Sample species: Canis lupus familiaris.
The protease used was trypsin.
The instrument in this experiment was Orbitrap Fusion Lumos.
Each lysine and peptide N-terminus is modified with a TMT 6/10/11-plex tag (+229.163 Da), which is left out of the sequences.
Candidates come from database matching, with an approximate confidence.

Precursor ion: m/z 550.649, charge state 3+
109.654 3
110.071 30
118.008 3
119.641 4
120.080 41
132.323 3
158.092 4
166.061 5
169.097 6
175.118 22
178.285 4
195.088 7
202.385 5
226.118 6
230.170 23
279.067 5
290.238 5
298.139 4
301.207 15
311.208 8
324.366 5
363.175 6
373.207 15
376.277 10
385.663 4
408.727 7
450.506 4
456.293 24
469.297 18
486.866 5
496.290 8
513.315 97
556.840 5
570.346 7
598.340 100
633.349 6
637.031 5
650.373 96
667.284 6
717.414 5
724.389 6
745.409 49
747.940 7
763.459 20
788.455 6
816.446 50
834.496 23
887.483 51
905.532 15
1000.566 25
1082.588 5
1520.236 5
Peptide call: APAEFAALHGPALR (99%)
Mods: only the fixed ones
Molecular formula: C73[13C]4H121N20[15N]O19
Theoretical neutral mass: 1648.9252 Da
Intensity explained: 85%
Cleavages seen: 10 of 13
Measured neutral mass: 1648.925 Da
Order not shown by the fragments: P2-A3, P11-L13
Fragment assignments: 110.071 is imm H, 120.080 is imm F, 158.092 is y1-NH3, 169.097 is internal PA, 175.118 is y1, 195.088 is internal HG, 226.118 is internal GPA, 230.170 is whole tag, 298.139 is internal PAE, 301.207 is b1, 363.175 is internal HGPA, 456.293 is y4, 469.297 is b3, 496.290 is y5-NH3, 513.315 is y5, 570.346 is a4, 598.340 is b4, 633.349 is y6-NH3, 650.373 is y6, 717.414 is a5, 745.409 is b5, 763.459 is y7, 788.455 is a6, 816.446 is b6, 834.496 is y8, 887.483 is b7, 905.532 is y9, 1000.566 is b8